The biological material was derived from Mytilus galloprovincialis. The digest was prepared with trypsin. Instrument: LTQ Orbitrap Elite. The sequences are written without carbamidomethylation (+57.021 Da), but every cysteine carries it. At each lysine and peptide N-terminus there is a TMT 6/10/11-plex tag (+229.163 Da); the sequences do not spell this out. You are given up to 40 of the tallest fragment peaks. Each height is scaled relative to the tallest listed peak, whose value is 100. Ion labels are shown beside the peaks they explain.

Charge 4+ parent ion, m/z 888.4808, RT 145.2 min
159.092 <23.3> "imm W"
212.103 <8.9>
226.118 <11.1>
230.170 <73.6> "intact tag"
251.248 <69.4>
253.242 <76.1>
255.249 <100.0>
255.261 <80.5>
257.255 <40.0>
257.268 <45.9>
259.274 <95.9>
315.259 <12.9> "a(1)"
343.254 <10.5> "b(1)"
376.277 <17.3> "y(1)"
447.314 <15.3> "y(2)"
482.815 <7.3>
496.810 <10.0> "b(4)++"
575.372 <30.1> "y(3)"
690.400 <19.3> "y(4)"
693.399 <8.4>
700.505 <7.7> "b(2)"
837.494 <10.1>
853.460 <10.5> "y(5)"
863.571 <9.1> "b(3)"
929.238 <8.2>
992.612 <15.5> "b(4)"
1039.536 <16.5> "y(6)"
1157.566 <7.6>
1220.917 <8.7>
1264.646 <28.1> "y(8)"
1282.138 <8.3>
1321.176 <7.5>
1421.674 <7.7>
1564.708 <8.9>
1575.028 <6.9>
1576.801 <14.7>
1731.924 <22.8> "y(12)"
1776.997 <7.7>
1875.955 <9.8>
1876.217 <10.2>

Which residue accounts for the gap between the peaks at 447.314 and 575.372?
Spacing 128.058 -> glutamine (Q), residue mass 128.059.

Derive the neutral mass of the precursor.
The value is 3549.894 Da, the product of (m/z − 1.00728) and 4.

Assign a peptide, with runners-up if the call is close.
IKYEPNWDSLDTRPLPQWYDQAK (very high)

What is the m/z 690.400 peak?
m/z: 690.400 | Ion: y(4) | Description: the last 4 residues (DQAK), charge 1+

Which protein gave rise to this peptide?
alpha-L-fucosidase (MGAL_10B020614, A0A8B6BNN3), residues 33 to 55.

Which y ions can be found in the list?
y1, y2, y3, y4, y5, y6, y8 and y12.